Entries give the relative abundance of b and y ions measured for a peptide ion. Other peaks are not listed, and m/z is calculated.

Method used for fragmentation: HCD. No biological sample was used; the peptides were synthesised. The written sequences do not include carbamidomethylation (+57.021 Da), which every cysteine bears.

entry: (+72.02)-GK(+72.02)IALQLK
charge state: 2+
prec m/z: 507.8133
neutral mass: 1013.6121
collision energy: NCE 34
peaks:
(130.050,6) <b1>
(147.113,19) <y1>
(260.197,21) <y2>
(314.189,2) <b5 2+>
(330.166,100) <b2>
(343.234,3) <y6 2+>
(388.255,14) <y3>
(443.250,15) <b3>
(443.292,3) <y7 2+>
(501.340,25) <y4>
(514.287,10) <b4>
(572.377,80) <y5>
(685.461,77) <y6>
(885.577,2) <y7>

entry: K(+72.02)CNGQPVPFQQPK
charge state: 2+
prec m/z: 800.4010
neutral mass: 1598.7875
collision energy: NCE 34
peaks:
(147.113,9) <y1>
(244.166,24) <y2>
(372.224,4) <y3>
(500.283,9) <y4>
(532.218,12) <b4>
(700.343,12) <y12 2+>
(744.404,100) <y6>
(843.472,5) <y7>
(940.525,67) <y8>
(1125.605,8) <y10>
(1239.648,12) <y11>

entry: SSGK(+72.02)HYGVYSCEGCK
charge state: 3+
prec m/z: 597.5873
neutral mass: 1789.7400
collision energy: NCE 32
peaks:
(147.113,100) <y1>
(175.071,24) <b2>
(232.093,6) <b3>
(364.165,23) <y3>
(432.209,8) <b4>
(493.208,4) <y4>
(569.268,4) <b5>
(653.238,1) <y5>
(680.276,4) <y11 2+>
(732.331,20) <b6>
(742.809,12) <b13 2+>
(789.353,9) <b7>
(852.361,7) <y14 2+>
(888.421,39) <b8>
(1002.402,3) <y8>
(1051.484,6) <b9>
(1138.516,3) <b10>

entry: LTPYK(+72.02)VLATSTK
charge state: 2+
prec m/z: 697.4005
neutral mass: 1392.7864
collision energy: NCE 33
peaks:
(147.113,27) <y1>
(215.139,12) <b2>
(248.160,8) <y2>
(312.192,3) <b3>
(335.193,7) <y3>
(360.219,4) <y7 2+>
(436.240,12) <y4>
(507.277,20) <y5>
(541.808,7) <y9 2+>
(590.335,100) <y10 2+>
(620.361,35) <y6>
(640.858,8) <y11 2+>
(719.430,50) <y7>
(919.546,50) <y8>
(1082.609,29) <y9>
(1179.662,54) <y10>

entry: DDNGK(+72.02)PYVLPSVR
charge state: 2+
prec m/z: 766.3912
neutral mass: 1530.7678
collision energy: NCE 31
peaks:
(175.119,18) <y1>
(231.061,4) <b2>
(274.187,1) <y2>
(345.104,3) <b3>
(361.219,2) <y3>
(402.126,13) <b4>
(417.248,1) <y7 2+>
(458.272,21) <y4>
(465.774,3) <y8 2+>
(481.217,1) <b8 2+>
(571.356,10) <y5>
(602.242,4) <b5>
(670.425,4) <y6>
(699.294,1) <b6>
(833.488,2) <y7>
(930.541,100) <y8>
(961.426,1) <b8>
(1130.657,1) <y9>
(1187.678,3) <y10>

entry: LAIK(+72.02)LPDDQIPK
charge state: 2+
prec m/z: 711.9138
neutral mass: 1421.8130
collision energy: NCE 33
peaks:
(147.113,5) <y1>
(185.128,22) <b2>
(244.166,33) <y2>
(298.213,10) <b3>
(357.250,4) <y3>
(406.711,2) <y7 2+>
(463.253,1) <y8 2+>
(485.308,6) <y4>
(498.329,27) <b4>
(563.311,1) <y9 2+>
(600.335,8) <y5>
(611.413,4) <b5>
(619.853,2) <y10 2+>
(715.362,3) <y6>
(812.415,100) <y7>
(925.499,45) <y8>
(1066.578,1) <b9>
(1125.615,25) <y9>
(1238.699,6) <y10>
(1309.736,1) <y11>

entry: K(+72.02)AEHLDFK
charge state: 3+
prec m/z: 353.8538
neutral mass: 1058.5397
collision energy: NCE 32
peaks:
(147.113,46) <y1>
(269.635,18) <b4 2+>
(272.160,12) <b2>
(294.181,100) <y2>
(326.177,6) <b5 2+>
(330.179,20) <y5 2+>
(383.690,56) <b6 2+>
(394.701,12) <y6 2+>
(401.203,12) <b3>
(409.208,16) <y3>
(430.219,35) <y7 2+>
(457.224,2) <b7 2+>
(522.292,24) <y4>
(538.262,19) <b4>
(651.346,3) <b5>
(659.351,11) <y5>
(766.373,11) <b6>
(788.394,1) <y6>
(859.431,1) <y7>

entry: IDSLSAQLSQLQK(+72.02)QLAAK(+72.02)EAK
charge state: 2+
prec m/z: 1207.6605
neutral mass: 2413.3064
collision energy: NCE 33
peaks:
(147.113,29) <y1>
(218.150,37) <y2>
(229.118,45) <b2>
(316.150,62) <b3>
(347.193,35) <y3>
(429.234,11) <b4>
(547.309,83) <y4>
(587.304,20) <b6>
(618.346,89) <y5>
(689.383,100) <y6>
(715.362,52) <b7>
(802.467,73) <y7>
(828.446,14) <b8>
(914.512,13) <y15 2+>
(930.525,41) <y8>
(1130.642,75) <y9>
(1258.700,49) <y10>
(1371.784,64) <y11>
(1499.843,31) <y12>
(1586.875,80) <y13>
(1699.959,31) <y14>

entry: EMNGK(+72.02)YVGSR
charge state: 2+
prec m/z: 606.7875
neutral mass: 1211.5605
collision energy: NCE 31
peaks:
(175.119,28) <y1>
(261.090,13) <b2>
(262.151,16) <y2>
(316.639,1) <b5 2+>
(319.172,73) <y3>
(375.133,1) <b3>
(391.214,2) <y6 2+>
(398.171,1) <b6 2+>
(418.241,50) <y4>
(476.216,1) <b8 2+>
(476.746,2) <y8 2+>
(542.266,4) <y9 2+>
(581.304,100) <y5>
(632.271,1) <b5>
(781.420,11) <y6>
(795.334,1) <b6>
(838.442,44) <y7>
(952.485,57) <y8>
(1038.456,1) <b9>
(1083.525,1) <y9>

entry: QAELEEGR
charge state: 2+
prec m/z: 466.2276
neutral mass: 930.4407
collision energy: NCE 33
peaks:
(175.119,73) <y1>
(232.140,3) <y2>
(329.146,100) <b3>
(361.183,16) <y3>
(442.230,31) <b4>
(571.272,14) <b5>